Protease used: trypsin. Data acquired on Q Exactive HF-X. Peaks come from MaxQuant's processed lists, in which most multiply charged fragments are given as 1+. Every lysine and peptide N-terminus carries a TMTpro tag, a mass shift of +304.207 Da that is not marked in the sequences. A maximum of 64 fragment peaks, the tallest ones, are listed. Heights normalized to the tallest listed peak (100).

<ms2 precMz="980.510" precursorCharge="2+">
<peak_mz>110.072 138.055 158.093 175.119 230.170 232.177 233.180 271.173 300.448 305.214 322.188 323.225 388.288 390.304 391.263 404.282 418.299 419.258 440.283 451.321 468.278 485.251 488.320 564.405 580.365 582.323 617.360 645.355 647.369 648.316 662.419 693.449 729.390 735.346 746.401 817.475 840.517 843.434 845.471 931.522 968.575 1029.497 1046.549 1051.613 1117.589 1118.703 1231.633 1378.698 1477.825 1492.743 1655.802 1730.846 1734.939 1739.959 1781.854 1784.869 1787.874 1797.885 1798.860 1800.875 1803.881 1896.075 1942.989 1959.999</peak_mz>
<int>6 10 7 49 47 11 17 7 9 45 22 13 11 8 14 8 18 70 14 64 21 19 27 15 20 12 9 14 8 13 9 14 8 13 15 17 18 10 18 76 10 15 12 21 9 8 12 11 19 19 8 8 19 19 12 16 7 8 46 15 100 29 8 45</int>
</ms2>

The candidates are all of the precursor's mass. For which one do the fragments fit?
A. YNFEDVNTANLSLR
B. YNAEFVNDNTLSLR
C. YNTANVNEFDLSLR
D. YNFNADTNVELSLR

Candidate D: YNFNADTNVELSLR.

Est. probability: 0.99
Matched peaks:
* 175.119 = y1
* 488.320 = y4
* 617.360 = y5
* 931.522 = y8
* 1046.549 = y9
* 1117.589 = y10
* 1231.633 = y11
* 1378.698 = y12
* 1492.743 = y13
* 468.278 = b1
* 582.323 = b2
* 729.390 = b3
* 843.434 = b4
* 1029.497 = b6
* 158.093 = y1-NH3
* 1655.802 = b12-NH3
* 440.283 = a1
* 305.214 = cleaved tag